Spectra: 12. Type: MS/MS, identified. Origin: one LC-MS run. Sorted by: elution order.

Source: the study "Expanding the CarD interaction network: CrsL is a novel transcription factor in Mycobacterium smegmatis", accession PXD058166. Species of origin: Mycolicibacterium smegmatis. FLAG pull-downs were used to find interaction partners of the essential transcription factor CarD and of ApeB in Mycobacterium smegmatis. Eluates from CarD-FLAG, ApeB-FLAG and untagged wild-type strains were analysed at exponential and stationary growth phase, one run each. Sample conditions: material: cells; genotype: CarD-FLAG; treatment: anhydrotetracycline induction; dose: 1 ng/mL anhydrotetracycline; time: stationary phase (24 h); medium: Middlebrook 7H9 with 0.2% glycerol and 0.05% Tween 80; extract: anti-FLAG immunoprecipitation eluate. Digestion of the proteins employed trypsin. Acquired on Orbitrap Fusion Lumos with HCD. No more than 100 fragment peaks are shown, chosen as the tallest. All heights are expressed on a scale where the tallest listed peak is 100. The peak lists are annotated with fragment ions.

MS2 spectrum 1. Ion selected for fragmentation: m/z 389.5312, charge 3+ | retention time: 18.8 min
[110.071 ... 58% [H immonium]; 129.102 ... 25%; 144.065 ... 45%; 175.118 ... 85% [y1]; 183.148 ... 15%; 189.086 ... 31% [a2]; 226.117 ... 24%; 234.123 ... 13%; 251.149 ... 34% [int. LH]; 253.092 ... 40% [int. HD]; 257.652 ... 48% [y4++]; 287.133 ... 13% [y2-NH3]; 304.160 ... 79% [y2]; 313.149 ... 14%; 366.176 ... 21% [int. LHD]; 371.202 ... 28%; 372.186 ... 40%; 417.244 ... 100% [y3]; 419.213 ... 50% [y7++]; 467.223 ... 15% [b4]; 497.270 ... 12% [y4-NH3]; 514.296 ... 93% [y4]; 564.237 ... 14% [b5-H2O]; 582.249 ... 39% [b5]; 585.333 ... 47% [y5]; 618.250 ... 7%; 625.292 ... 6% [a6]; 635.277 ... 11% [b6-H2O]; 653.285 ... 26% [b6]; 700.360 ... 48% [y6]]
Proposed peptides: {"DTLHDAPIER": "99%"}
Formula: C49H79N15O18
Calculated monoisotopic mass: 1165.5728 Da
Precursor mass error: -0.8 ppm
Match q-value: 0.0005

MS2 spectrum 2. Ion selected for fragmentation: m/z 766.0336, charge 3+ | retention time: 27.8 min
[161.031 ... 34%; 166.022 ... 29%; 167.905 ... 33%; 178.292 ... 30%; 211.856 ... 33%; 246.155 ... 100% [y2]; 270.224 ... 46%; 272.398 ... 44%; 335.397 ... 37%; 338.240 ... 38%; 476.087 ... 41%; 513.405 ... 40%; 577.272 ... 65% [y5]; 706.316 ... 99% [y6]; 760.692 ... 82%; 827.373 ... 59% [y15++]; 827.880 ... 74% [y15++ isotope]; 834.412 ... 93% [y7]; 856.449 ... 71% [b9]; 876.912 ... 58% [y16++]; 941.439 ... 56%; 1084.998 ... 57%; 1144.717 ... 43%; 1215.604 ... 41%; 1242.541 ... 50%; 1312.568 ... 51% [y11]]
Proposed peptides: {"KSAEQVAAAQADYEKEMAEAR": "90%"}
Formula: C95H154N28O36S
Calculated monoisotopic mass: 2295.0801 Da
Precursor mass error: -0.5 ppm
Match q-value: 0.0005
Taxon: Mycolicibacterium smegmatis

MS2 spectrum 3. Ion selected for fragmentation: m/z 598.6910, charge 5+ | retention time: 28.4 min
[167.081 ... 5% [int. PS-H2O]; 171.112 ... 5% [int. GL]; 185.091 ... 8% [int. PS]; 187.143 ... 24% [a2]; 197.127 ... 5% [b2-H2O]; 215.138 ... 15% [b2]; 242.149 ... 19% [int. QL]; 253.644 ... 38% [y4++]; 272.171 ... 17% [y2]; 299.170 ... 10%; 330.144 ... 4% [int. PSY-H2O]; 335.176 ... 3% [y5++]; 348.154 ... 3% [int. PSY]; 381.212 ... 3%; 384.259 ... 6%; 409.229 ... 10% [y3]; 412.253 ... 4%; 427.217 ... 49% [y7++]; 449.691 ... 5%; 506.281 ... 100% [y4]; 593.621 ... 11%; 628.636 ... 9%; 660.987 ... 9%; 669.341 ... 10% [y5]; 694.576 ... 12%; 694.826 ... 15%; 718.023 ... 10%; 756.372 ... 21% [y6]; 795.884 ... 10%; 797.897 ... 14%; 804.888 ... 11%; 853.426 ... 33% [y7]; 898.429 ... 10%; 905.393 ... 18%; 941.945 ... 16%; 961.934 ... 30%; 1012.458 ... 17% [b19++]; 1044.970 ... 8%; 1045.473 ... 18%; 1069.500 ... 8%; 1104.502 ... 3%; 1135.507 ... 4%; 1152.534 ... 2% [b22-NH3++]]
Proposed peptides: {"LTTDQLDGFRQEHSHSGGGLPSYPHPR": "90%"}
Formula: C129H193N41O42
Calculated monoisotopic mass: 2988.4227 Da
Precursor mass error: -1.4 ppm
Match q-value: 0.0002
Taxon: Mycolicibacterium smegmatis

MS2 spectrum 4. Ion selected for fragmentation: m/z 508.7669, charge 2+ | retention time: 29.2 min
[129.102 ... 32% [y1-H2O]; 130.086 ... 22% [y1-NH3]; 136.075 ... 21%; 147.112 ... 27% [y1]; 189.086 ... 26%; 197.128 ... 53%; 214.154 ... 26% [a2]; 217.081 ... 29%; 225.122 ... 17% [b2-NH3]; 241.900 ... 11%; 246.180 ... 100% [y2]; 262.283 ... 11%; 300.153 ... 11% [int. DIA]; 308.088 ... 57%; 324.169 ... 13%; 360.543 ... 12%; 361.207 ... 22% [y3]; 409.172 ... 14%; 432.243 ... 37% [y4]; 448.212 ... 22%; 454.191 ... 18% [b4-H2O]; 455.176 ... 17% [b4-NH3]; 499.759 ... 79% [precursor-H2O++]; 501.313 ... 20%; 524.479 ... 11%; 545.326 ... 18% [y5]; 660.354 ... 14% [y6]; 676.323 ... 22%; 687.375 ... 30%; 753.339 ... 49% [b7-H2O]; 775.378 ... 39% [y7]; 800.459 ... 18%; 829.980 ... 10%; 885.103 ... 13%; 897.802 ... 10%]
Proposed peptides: {"QLDDIADVK": "99%"}
Formula: C43H73N11O17
Calculated monoisotopic mass: 1015.5186 Da
Precursor mass error: +0.6 ppm
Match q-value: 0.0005
Taxon: Mycolicibacterium smegmatis

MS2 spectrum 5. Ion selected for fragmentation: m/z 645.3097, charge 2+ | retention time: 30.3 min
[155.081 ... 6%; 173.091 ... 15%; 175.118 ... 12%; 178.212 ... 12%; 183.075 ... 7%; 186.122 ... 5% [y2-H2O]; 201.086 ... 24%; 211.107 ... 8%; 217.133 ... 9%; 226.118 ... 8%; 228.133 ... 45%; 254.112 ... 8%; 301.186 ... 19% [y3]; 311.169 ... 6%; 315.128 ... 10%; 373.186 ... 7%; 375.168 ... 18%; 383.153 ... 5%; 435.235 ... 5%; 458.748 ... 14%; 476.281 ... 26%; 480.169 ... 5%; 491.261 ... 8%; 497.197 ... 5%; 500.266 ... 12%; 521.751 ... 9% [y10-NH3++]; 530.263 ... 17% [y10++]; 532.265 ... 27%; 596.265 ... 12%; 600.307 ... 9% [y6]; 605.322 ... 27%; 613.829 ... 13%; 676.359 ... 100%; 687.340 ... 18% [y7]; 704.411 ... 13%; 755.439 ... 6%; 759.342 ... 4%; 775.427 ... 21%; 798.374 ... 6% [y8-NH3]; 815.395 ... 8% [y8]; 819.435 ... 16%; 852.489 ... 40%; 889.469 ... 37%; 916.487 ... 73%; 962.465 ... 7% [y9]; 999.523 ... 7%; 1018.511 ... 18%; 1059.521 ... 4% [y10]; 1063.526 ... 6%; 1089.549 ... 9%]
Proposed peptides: {"(+42.01)-TSPFQSGQNPGK": "90%"}
Formula: C55H84N16O20
Calculated monoisotopic mass: 1288.6048 Da
Precursor mass error: +0.1 ppm
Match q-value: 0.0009
Taxon: Mycolicibacterium smegmatis
Another precursor seems to contribute: EAAENVAESLTR, 2+, precursor 645.32. Ions: y1 (175.118), b2 (201.086), y4 (476.281), y5 (605.322), y6 (676.359), y7 (775.427), y8 (889.469), y9 (1018.511), y10 (1089.549)

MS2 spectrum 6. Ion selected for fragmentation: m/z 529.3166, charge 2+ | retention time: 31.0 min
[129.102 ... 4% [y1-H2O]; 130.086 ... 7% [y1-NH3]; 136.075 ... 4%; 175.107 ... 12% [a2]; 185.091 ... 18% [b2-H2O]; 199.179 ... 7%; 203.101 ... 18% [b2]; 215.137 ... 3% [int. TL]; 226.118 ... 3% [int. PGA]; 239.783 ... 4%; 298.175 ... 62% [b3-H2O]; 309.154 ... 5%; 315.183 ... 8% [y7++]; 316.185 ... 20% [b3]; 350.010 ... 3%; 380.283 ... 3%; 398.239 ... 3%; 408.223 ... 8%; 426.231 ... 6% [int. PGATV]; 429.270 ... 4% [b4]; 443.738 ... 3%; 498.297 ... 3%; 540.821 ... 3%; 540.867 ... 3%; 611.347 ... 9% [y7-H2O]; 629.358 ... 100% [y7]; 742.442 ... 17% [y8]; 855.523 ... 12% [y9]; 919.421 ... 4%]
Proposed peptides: {"TTLLPGATVGK": "90%"}
Formula: C47H84N12O15
Calculated monoisotopic mass: 1056.6179 Da
Precursor mass error: +0.7 ppm
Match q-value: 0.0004
Taxon: Mycolicibacterium smegmatis

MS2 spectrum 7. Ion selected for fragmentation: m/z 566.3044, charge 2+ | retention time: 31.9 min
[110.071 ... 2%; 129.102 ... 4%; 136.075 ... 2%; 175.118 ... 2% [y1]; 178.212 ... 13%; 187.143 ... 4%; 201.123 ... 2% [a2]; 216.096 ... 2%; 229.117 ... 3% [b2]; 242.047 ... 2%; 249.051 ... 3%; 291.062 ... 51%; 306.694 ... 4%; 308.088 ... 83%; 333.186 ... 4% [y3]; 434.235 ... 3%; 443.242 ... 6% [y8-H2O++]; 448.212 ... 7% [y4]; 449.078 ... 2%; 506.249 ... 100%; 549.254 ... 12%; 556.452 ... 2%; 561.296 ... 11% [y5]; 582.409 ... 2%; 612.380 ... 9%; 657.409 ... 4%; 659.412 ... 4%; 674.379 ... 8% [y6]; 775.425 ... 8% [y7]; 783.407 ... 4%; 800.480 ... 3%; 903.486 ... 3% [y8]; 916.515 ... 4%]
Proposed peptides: {"IDQTLLDASR": "90%"}
Formula: C47H82N14O18
Calculated monoisotopic mass: 1130.5932 Da
Precursor mass error: +1.0 ppm
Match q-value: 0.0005

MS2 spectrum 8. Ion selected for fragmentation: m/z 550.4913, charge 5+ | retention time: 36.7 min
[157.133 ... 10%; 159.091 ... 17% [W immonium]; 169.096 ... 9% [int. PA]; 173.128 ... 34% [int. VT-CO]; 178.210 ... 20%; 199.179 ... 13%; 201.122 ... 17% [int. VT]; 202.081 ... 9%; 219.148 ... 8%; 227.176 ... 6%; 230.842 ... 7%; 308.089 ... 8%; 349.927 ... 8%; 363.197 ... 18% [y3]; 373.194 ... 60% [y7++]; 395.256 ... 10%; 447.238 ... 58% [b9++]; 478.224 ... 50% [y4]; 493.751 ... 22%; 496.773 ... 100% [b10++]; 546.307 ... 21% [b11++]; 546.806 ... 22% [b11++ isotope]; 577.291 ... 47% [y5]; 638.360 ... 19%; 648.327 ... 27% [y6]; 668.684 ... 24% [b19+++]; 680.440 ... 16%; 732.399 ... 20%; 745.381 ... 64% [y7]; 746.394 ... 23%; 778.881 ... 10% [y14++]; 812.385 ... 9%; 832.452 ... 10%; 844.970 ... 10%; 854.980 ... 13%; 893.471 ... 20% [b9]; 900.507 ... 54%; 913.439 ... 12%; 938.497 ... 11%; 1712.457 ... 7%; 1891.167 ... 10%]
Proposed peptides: {"HGARPAGVFVVTDGKPVWEPAVDSTR": "90%"}
Formula: C123H190N36O36
Calculated monoisotopic mass: 2747.4143 Da
Precursor mass error: +2.1 ppm
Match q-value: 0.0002
Taxon: Mycolicibacterium smegmatis

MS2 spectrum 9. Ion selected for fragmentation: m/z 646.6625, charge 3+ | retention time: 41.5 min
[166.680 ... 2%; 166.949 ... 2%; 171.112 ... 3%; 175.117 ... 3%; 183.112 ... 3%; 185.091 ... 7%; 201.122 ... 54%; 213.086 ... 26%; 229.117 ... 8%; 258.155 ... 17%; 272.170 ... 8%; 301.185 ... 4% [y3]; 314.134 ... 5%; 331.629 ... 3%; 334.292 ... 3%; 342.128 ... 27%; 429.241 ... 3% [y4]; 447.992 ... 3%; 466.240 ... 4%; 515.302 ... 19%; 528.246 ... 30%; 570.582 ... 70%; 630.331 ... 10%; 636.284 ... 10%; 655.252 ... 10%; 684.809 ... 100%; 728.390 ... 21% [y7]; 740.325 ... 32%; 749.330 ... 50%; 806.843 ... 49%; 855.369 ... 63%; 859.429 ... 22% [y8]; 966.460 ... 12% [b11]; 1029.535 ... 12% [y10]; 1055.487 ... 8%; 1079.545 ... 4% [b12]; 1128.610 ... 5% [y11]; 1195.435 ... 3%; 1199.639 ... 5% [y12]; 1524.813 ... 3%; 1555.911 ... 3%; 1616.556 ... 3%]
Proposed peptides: {"AASDVTGHAVGIMADLQGPK": "90%"}
Formula: C82H136N24O28S
Calculated monoisotopic mass: 1936.9677 Da
Precursor mass error: -1.0 ppm
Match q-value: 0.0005
Taxon: Mycolicibacterium smegmatis

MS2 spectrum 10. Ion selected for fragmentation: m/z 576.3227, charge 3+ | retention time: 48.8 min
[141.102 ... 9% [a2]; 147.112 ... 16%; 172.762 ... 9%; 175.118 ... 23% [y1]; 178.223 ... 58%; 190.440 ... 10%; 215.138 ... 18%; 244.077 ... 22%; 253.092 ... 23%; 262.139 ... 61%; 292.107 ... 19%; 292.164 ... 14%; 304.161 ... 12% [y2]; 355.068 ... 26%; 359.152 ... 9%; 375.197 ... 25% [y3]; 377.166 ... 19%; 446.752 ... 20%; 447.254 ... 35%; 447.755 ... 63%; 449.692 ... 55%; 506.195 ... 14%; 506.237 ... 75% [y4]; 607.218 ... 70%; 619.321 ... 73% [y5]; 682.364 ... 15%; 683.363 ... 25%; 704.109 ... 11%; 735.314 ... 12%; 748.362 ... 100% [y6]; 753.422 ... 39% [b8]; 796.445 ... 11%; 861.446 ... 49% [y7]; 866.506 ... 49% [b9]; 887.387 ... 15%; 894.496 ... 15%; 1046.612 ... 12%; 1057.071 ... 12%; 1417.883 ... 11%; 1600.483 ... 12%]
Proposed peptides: {"APAKVQSALLEIMAER": "99%"}
Formula: C75H131N21O23S
Calculated monoisotopic mass: 1725.9447 Da
Precursor mass error: +0.9 ppm
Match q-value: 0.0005

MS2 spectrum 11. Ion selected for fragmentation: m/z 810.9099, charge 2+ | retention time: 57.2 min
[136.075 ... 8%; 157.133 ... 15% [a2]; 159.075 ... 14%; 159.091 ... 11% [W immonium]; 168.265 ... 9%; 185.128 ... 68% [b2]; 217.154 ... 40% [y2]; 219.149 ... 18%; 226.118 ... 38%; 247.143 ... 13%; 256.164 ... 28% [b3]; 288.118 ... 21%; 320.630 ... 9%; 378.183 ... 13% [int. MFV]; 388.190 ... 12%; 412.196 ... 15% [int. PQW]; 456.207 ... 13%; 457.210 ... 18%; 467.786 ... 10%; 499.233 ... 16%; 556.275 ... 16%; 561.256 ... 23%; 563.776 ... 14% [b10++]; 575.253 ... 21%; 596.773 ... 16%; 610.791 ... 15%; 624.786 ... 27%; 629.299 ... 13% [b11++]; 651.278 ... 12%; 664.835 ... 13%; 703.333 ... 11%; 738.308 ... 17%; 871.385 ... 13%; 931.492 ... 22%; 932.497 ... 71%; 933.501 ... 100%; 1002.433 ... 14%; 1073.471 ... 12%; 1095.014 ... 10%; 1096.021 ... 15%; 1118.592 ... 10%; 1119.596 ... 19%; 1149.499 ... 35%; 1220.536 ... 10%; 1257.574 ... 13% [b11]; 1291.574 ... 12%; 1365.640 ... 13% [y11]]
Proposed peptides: {"IAAPQWSKEDMFVV": "90%"}
Formula: C75H113N17O21S
Calculated monoisotopic mass: 1619.8018 Da
Precursor mass error: +2.1 ppm
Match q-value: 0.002
Taxon: Mycolicibacterium smegmatis

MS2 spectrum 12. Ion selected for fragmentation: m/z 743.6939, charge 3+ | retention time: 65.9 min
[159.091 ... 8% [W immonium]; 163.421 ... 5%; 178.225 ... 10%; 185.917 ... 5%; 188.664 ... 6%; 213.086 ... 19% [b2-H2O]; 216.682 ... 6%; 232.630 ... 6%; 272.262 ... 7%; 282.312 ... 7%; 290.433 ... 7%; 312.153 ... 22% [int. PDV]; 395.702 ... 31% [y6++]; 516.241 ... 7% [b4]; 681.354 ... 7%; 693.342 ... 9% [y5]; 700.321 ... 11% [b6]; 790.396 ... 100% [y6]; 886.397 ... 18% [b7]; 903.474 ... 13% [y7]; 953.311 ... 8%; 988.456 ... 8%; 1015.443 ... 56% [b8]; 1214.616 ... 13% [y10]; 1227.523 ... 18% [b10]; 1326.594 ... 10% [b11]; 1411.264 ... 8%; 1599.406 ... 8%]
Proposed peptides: {"(+42.01)-TSREPSWEPDVLPGFWQR": "90%"}
Formula: C102H145N27O30
Calculated monoisotopic mass: 2228.0651 Da
Precursor mass error: -2.3 ppm
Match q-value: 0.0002